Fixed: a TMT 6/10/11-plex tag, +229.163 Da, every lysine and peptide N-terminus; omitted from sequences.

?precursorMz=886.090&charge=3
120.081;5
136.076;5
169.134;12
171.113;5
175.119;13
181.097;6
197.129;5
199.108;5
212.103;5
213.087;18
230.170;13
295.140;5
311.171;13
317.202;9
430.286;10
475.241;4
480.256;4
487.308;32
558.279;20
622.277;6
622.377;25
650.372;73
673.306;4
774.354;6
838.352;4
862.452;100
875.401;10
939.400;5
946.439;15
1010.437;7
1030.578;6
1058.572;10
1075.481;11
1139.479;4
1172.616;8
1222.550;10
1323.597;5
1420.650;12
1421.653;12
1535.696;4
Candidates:
- SLGYPDPVNPTFEATTDM(+15.99)YHR (99%)
PTMs: oxidation on M18 | Molecular formula: C115[13C]4H175N28[15N]O38S | Calculated monoisotopic mass: 2655.2478 Da | Intensity explained: 98% | Bond coverage: 14 of 20 | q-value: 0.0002 | From protein: Proline dehydrogenase 1, mitochondrial (slgA, Q04499) | Measured neutral mass: 2655.248 Da | Order not shown by the fragments: P5-D6, P7-V8, P10-F12, T16-D17, Y19-H20
Peak identities: 120.081 is F immonium | 136.076 is Y immonium | 169.134 is PV-CO internal | 171.113 is LG internal | 175.119 is y1 | 181.097 is PT-H2O internal | 197.129 is PV internal | 199.108 is PT internal | 212.103 is NP internal | 213.087 is PD internal | 230.170 is whole tag | 311.171 is PVN internal | 317.202 is b1 | 430.286 is b2 | 475.241 is y3 | 487.308 is b3 | 558.279 is y4-CH4SO | 622.277 is y4 | 622.377 is a4 | 650.372 is b4 | 673.306 is y5-CH4SO | 774.354 is y6-CH4SO | 838.352 is y6 | 862.452 is b6 | 875.401 is y7-CH4SO | 939.400 is y7 | 946.439 is y8-CH4SO | 1010.437 is y8 | 1030.578 is a8 | 1058.572 is b8 | 1075.481 is y9-CH4SO | 1139.479 is y9 | 1172.616 is b9 | 1222.550 is y10-CH4SO | 1323.597 is y11-CH4SO | 1420.650 is y12-CH4SO | 1421.653 is y12-CH4SO 13C

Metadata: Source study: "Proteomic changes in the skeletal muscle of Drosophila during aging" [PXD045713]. Biological source: Drosophila melanogaster. Sample conditions: run type: fraction series; strain: w1118; material: thorax (skeletal muscle), male; mixed conditions: age 1 week and 8 weeks; fraction: 15. Digestion protease: trypsin. The fragmentation method was HCD, and the measurements were made on Orbitrap Fusion.